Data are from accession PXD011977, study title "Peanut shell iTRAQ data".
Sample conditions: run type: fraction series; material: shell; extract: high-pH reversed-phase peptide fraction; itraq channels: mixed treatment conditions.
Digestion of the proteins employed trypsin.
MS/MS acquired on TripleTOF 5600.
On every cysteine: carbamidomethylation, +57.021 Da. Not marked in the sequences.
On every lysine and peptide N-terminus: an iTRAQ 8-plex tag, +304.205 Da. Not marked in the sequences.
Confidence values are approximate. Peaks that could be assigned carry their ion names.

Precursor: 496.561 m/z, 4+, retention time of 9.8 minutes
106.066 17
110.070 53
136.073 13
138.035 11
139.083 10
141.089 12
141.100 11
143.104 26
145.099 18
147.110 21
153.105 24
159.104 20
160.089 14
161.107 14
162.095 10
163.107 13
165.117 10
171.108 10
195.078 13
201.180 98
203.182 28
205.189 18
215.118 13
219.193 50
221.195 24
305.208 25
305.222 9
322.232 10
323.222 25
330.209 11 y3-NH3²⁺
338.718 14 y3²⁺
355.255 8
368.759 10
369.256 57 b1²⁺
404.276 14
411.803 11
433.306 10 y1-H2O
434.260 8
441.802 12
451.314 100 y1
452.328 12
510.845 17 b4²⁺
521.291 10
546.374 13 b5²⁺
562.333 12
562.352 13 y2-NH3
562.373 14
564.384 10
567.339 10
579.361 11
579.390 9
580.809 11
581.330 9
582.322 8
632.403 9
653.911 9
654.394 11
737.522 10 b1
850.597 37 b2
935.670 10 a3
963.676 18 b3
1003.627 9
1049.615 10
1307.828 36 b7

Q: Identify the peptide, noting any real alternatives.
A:
1. KLIGATDPQK - 0.99